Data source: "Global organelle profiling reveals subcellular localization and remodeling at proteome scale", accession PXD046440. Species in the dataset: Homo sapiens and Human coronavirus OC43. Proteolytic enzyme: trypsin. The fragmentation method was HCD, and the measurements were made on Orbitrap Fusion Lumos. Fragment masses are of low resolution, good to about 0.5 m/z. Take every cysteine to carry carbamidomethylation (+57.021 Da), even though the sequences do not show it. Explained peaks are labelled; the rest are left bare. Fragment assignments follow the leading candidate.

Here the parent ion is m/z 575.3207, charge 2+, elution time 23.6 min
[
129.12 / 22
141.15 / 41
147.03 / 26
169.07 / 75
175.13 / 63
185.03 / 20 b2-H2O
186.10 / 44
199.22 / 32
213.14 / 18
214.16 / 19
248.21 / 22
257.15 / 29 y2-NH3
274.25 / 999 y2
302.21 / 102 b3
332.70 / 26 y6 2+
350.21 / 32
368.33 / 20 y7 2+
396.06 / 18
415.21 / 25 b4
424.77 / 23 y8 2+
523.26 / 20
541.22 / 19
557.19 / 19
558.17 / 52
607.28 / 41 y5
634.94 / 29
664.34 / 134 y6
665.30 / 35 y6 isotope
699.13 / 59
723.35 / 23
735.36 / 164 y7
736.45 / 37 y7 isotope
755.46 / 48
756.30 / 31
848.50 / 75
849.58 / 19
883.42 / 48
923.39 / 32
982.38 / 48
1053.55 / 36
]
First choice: SDVLAGPVHVR
Certainty: 99%
Modified residues: none | Monoisotopic mass: 1148.6302 Da | Share of listed intensity explained: 63% | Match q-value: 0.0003 | Taxon: Homo sapiens | Observed mass: 1148.627 Da